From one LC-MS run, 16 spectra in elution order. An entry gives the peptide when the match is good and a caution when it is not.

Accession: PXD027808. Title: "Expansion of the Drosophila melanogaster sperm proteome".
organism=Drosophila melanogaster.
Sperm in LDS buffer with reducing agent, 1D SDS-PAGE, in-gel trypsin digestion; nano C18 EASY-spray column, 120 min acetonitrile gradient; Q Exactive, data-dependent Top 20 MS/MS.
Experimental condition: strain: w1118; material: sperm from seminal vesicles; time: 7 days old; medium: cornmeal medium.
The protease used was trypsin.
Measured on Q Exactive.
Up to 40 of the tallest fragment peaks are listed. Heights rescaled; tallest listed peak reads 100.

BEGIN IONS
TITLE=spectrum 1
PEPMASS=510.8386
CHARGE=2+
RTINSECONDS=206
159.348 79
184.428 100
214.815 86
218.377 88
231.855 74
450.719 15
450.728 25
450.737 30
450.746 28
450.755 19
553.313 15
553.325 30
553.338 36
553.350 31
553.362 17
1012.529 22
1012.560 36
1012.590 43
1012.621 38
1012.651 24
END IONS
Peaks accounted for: no ion series assigned
Hits: no confident match

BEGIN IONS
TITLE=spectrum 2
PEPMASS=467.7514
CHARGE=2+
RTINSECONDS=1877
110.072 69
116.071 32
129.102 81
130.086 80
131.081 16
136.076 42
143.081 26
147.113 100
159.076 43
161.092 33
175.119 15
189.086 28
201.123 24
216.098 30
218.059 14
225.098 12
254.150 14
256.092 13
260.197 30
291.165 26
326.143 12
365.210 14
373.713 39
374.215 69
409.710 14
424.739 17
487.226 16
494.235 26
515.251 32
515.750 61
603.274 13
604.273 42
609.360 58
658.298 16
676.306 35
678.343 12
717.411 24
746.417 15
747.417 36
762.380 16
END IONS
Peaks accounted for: y(1) +K (147.113), y(2) +I (260.197), y(5) +SVY (609.360), y(6) +H (746.417), y(6)^2 (373.713), b(2) +ST (189.086), b(3) +H (326.143), y(1)-18 (129.102), y(1)-17 (130.086), b(5)-18 (494.235), a(2) (161.092), internal HS (225.098), internal HSVY (487.226), immonium H (110.072), immonium Y (136.076)
Hits:
  STHSVYIK [tentative]

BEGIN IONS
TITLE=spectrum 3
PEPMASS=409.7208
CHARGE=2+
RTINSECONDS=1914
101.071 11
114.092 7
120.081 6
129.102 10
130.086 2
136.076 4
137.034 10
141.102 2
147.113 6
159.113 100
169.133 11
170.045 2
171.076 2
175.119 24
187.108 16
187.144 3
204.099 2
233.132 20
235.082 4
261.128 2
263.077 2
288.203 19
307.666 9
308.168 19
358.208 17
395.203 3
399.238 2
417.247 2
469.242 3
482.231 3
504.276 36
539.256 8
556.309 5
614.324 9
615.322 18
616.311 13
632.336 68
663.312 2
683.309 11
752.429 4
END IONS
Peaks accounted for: y(1) +R (175.119), y(2) +I (288.203), y(3) +E (417.247), y(4) +S (504.276), y(5) +Q (632.336), b(2) +SV (187.108), y(3)-18 (399.238), y(5)-18 (614.324), y(5)-18^2 (307.666), a(2) (159.113), immonium Q (101.071)
Hits:
  SVQSEIR [fairly confident]
PTMs: none | Formula: C33H59N11O13 | Precursor error: -2.8 ppm

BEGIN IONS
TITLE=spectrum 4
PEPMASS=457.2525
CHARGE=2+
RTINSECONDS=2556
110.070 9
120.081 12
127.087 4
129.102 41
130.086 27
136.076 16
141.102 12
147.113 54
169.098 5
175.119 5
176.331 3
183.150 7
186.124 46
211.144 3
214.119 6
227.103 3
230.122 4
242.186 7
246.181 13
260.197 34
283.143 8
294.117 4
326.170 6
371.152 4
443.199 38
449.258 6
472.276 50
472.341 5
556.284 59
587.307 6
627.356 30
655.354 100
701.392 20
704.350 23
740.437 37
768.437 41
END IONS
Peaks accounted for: y(1) +K (147.113), y(2) +V (246.181), y(4) +PE (472.276), y(5) +D (587.307), b(2) +NV (214.119), y(1)-18 (129.102), y(1)-17 (130.086), a(2) (186.124), internal IDP (326.170)
Hits:
  NVIDPEVK [fairly confident]
PTMs: none | Formula: C40H68N10O14 | Precursor error: -1.3 ppm

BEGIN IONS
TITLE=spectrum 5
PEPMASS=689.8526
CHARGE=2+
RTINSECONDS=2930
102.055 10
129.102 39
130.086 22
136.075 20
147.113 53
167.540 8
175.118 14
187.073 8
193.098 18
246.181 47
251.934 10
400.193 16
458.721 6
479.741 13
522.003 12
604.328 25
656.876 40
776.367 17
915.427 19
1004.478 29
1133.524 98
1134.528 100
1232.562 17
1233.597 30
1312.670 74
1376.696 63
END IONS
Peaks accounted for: y(1) +K (147.113), y(2) +V (246.181), y(6) (604.328), b(3) +RQD (400.193), b(9) (1004.478), b(10) +E (1133.524), y(1)-18 (129.102), y(1)-17 (130.086), b(8)-18 (915.427), immonium E (102.055), b(10) M+1 (1134.528)
Hits:
  RQDFIDGTAEVK [fairly confident]
PTMs: none | Formula: C59H95N17O21 | Precursor error: +1.3 ppm

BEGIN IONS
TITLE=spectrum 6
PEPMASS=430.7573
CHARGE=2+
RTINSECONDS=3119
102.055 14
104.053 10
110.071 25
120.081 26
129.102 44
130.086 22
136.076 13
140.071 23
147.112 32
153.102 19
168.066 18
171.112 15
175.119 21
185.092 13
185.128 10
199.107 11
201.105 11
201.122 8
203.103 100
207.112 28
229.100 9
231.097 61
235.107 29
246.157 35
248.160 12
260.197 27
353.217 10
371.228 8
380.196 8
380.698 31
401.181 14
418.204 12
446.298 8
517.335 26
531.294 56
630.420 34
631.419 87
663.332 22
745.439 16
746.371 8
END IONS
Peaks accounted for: y(1) +K (147.112), y(2) +L (260.197), y(4) +SV (446.298), y(5) +A (517.335), y(6) +L (630.420), b(2) +TE (231.097), y(1)-18 (129.102), y(1)-17 (130.086), y(7)-18^2 (371.228), a(2) (203.103), immonium E (102.055)
Hits:
  TELASVLK [fairly confident]
PTMs: none | Formula: C38H69N9O13 | Precursor error: -1.7 ppm

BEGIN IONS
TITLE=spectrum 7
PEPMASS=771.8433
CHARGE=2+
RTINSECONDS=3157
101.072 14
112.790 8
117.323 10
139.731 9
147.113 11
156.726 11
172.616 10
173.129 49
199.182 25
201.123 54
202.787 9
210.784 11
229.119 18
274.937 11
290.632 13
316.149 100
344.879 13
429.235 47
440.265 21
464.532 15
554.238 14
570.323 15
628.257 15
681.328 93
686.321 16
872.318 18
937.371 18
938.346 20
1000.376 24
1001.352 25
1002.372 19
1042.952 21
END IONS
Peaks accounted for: no ion series assigned
Hits: unassigned

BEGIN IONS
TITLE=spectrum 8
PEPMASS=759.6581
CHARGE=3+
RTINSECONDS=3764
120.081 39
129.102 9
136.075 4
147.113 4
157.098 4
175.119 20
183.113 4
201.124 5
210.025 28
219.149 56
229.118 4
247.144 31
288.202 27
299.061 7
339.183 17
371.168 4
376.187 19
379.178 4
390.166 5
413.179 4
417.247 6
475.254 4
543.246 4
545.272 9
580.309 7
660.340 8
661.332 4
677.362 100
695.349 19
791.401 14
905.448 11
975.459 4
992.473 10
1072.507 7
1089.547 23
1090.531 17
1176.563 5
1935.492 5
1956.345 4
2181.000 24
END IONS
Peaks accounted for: no ion series assigned
Hits: unidentified

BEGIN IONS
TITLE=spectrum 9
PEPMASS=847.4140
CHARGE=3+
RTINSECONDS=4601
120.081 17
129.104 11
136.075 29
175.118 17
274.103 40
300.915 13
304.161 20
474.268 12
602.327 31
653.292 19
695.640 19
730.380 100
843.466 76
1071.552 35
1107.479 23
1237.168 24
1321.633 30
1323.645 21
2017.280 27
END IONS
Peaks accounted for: y(1) +R (175.118), y(2) +E (304.161), y(4) +VA (474.268), y(5) +Q (602.327), y(6) +Q (730.380), y(7) +I (843.466), b(3) +SAD (274.103), immonium F (120.081), immonium Y (136.075)
Hits:
  SADLNYKSDVNDFDIIQQVAER [fairly confident]
PTMs: none | Formula: C109H170N30O40 | Precursor error: +0.4 ppm

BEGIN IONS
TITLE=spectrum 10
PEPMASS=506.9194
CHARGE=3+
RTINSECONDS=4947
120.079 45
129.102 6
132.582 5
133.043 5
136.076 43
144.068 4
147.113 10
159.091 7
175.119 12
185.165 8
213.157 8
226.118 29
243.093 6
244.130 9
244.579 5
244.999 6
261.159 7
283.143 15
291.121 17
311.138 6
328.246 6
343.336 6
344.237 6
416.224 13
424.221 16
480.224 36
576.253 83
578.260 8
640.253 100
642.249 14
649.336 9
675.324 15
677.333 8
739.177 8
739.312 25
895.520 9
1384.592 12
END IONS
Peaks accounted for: y(1) +R (175.119), y(4) +SM(+15.99)A (480.224), y(5) +C(+57.02) (640.253), y(6) +V (739.312), b(3) +GSV (244.130), y(4)-64 (416.224), y(5)-64 (576.253), y(6)-64 (675.324), b(3)-18 (226.118), b(6)-18 (649.336), internal FL (261.159), internal YF-28 (283.143), internal YF (311.138), internal LYF (424.221), immonium F (120.079), immonium C(cam) (133.043), immonium Y (136.076)
Hits:
  GSVLYFLVC(+57.02)SM(+15.99)AR [fairly confident]
PTMs: carbamidomethylation on C9 and oxidation on M11 | Formula: C67H107N17O19S2 | Precursor error: -0.5 ppm

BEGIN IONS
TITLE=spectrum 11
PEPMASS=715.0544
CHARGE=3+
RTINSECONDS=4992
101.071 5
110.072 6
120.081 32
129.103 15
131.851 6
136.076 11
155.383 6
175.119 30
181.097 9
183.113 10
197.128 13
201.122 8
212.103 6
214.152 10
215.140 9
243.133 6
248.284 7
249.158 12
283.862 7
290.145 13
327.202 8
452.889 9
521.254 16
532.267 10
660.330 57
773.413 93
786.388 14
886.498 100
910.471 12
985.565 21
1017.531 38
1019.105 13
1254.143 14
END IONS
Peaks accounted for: y(1) +R (175.119), y(2) +D (290.145), y(4) +EL (532.267), y(5) +Q (660.330), y(6) +L (773.413), y(7) +L (886.498), y(8) +V (985.565), b(7)-18 (786.388), a(1) (101.071), a(2) (214.152), internal SL-18 (183.113), internal SL (201.122), internal EL-28 (215.140), internal EL (243.133)
Hits:
  QIQM(+15.99)SLSPTGVVLLQELDR [fairly confident]
PTMs: oxidation on M4 | Formula: C92H159N25O31S | Precursor error: +2.8 ppm

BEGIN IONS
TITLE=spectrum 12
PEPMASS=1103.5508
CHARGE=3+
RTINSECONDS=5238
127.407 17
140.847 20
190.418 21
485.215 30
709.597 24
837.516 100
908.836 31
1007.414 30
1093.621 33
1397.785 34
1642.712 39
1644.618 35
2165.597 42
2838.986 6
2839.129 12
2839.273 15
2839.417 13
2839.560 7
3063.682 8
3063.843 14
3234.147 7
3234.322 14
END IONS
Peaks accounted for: no ion series assigned
Hits: unknown

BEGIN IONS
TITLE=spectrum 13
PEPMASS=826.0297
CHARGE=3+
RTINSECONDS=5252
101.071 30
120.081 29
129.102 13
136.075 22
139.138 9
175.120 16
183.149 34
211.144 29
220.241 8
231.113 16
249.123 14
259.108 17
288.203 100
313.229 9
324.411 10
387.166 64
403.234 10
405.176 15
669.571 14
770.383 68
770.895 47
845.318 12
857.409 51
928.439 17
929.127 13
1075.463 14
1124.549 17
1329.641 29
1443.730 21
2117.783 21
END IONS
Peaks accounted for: y(1) +R (175.120), y(2) +I (288.203), y(3) +D (403.234), y(6) +GFY (770.383), y(7) +S (857.409), y(8) +A (928.439), b(3) +EFQ (405.176), b(2)-18 (259.108), b(3)-18 (387.166), a(2) (249.123), immonium Q (101.071), immonium F (120.081), immonium Y (136.075)
Hits:
  EFQIDLTM(+15.99)YDEM(+15.99)ASGFYDIR [fairly confident]
PTMs: oxidation on M8 and oxidation on M12 | Formula: C109H158N24O38S2 | Precursor error: +2.5 ppm

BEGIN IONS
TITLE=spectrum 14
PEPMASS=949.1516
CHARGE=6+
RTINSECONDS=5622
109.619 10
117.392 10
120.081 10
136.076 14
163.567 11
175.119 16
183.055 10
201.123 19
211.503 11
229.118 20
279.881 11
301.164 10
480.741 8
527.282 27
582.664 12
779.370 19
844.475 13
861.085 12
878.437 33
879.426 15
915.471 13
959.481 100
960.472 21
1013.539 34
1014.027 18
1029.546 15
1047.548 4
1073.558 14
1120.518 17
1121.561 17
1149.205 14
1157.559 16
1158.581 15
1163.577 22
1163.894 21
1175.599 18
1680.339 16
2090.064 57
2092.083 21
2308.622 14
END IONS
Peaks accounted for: no ion series assigned
Hits: unidentified

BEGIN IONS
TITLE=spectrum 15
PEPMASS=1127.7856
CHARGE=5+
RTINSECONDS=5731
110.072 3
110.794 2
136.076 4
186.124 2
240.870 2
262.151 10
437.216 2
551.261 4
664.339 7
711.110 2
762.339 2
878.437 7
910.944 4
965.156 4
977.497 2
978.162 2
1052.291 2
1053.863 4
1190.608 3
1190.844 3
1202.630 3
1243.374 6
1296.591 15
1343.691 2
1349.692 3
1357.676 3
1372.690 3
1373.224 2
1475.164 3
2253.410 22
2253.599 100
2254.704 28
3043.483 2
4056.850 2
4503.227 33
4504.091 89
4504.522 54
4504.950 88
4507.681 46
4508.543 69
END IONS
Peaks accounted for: no ion series assigned
Hits: none found

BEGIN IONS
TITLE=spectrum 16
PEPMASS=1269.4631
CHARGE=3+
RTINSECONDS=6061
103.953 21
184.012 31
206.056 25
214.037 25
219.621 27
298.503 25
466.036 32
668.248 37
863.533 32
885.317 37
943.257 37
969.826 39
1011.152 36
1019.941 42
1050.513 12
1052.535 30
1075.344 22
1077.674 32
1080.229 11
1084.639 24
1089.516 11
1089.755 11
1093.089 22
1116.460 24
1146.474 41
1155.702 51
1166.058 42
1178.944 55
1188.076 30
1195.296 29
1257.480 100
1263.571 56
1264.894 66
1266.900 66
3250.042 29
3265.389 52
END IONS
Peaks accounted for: no ion series assigned
Hits: no peptide assigned